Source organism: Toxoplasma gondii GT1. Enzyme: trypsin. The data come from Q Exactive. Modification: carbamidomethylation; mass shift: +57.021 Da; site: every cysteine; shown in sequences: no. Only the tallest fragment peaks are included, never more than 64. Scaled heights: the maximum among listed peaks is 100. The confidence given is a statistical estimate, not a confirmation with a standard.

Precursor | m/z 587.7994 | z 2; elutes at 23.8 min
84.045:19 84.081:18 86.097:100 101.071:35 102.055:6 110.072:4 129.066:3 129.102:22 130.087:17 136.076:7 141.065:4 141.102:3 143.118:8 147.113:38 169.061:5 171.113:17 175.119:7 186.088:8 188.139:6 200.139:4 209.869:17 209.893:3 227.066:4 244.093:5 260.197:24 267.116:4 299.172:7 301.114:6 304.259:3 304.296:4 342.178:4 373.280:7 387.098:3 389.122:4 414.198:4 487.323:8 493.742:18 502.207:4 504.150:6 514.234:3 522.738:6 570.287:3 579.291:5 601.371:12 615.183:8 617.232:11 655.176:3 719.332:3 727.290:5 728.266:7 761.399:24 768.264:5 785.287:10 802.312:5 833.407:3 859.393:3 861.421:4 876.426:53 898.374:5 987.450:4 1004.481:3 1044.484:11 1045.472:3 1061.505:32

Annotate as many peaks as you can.
| m/z | ion |
|---|---|
| 147.113 | y1 +K |
| 260.197 | y2 +I |
| 373.280 | y3 +I |
| 487.323 | y4 +N |
| 601.371 | y5 +N |
| 761.399 | y6 +C |
| 876.426 | y7 +D |
| 1004.481 | y8 +Q |
| 1061.505 | y9 +G |
| 171.113 | b2 +LG |
| 299.172 | b3 +Q |
| 414.198 | b4 +D |
| 802.312 | b7 +CNN |
| 129.102 | y1-H2O |
| 130.087 | y1-NH3 |
| 859.393 | y7-NH3 |
| 987.450 | y8-NH3 |
| 493.742 | y8-H2O(2+) |
| 1044.484 | y9-NH3 |
| 522.738 | y9-NH3(2+) |
| 785.287 | b7-NH3 |
| 898.374 | b8-NH3 |
| 143.118 | a2 |
| 579.291 | precursor-NH3(2+) |
| 186.088 | int. GQ |
| 244.093 | int. QD |
| 301.114 | int. GQD |
| 342.178 | int. NNI |
| 389.122 | int. CNN |
| 502.207 | int. CNNI |
| 504.150 | int. DCNN |
| 84.045 | imm Q-NH3 |
| 84.081 | imm K-NH3 |
| 86.097 | imm L/I |
| 101.071 | imm Q |

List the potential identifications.
LGQDCNNIIK (0.99)

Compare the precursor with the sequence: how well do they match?
+2.6 ppm, based on a calculated m/z of 587.7979.

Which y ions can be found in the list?
y1, y2, y3, y4, y5, y6, y7, y8 and y9.

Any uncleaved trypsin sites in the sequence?
No, none.